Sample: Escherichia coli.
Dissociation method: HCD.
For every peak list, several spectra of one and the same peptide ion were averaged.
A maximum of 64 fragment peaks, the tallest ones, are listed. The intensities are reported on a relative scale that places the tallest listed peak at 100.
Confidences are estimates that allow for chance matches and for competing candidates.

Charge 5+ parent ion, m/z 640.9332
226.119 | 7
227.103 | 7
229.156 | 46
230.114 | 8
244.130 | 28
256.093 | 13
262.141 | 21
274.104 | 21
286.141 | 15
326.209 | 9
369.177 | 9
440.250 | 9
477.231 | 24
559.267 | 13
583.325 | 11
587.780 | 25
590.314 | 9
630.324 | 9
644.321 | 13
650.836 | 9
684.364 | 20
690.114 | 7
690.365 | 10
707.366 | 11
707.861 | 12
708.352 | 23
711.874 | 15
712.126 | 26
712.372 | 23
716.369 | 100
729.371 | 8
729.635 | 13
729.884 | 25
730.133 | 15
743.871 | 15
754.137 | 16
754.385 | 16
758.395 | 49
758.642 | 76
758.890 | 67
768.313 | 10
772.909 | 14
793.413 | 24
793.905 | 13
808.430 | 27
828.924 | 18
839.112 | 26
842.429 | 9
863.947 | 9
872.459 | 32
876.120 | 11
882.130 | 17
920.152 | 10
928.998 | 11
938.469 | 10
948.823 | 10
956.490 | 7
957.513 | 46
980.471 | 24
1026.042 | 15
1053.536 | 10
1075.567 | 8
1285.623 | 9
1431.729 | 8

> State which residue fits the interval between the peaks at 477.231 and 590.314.
Difference 113.083, in line with leucine or isoleucine (L/I) (residue mass 113.084).

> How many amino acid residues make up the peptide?
29 residues in total.

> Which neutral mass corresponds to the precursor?
3199.630 Da, i.e. (m/z − 1.00728) × 5.

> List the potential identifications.
GLDASIEHDIVHGLQALPSRIEQMLSQDK (99%)

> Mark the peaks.
230.114 y4-H2O^2+, 244.130 y2-H2O, 256.093 DAS-H2O internal, 262.141 y2, 274.104 DAS internal, 286.141 b3, 477.231 y4, 583.325 PSRIE internal, 590.314 y5, 644.321 b12^2+, 684.364 y18^3+, 707.366 y12-H2O^2+, 707.861 y12-NH3^2+, 716.369 y12^2+, 729.371 b14^2+, 772.909 y13^2+, 808.430 y14^2+, 828.924 b16^2+, 839.112 y22^3+, 863.947 y15-NH3^2+, 872.459 y15^2+, 882.130 y23^3+, 928.998 y16^2+, 948.823 y25^3+, 957.513 y17^2+, 1026.042 y18^2+, 1075.567 y19^2+, 1431.729 y12

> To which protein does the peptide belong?
Glutamine--fructose-6-phosphate aminotransferase [isomerizing] (glmS, P17169), residues 425 to 453.

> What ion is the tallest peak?
The ion observed at m/z 716.369 is y12^2+. It represents the last 12 residues (PSRIEQMLSQDK), charge 2+.

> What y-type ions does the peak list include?
y2, y4, y5, y12, y13, y14, y15, y16, y17, y18, y19, y22, y23 and y25.

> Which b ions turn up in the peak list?
b3, b12, b14 and b16.